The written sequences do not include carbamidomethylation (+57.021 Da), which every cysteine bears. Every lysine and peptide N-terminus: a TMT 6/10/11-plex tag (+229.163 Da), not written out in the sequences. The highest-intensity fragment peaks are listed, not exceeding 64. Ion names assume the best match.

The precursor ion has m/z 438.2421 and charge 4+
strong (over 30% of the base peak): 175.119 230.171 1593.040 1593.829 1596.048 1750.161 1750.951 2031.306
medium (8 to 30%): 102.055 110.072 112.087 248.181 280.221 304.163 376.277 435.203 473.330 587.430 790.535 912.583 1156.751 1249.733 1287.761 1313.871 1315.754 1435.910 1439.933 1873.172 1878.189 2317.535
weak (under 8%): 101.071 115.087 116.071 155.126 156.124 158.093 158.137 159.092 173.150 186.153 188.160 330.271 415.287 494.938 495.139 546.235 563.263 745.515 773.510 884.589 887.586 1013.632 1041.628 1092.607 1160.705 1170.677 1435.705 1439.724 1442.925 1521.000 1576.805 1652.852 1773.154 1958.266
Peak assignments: 175.119 is y1 +R; 304.163 is y2 +E; 435.203 is y3 +M; 563.263 is y4 +Q; 587.430 is b1 +K; 773.510 is b2 +W; 1315.754 is b6; 158.093 is y1-NH3; 546.235 is y4-NH3; 912.583 is b3-NH3; 1041.628 is b4-NH3; 1170.677 is b5-NH3; 745.515 is a2; 1287.761 is a6; 101.071 is Imm-Q; 102.055 is Imm-E; 112.087 is Imm-R-NH3; 159.092 is Imm-W; 230.171 is cleaved tag
Suggested sequence: KWREEQMER
Probability correct: 90%
Modifications: only the fixed ones; Formula: C70[13C]8H126N20[15N]2O21S; Neutral mass: 1748.939 Da; Residues whose order the peaks leave open: R3-E5

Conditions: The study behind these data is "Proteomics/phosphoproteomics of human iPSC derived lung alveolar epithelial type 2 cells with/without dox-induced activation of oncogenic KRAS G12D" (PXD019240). Derived from Homo sapiens. The sample: strain: iPSC line with NKX2-1 GFP and SFTPC tdTomato reporters; material: iPSC-derived alveolar epithelial type 2 cells; genotype: doxycycline-inducible KRAS G12D in AAVS1; extract: whole proteome; tmt mix: doxycycline vs vehicle. Digestion was done with trypsin. Instrument = Q Exactive HF-X. Fragment peaks have been charge-reduced to 1+ wherever their charge could be determined.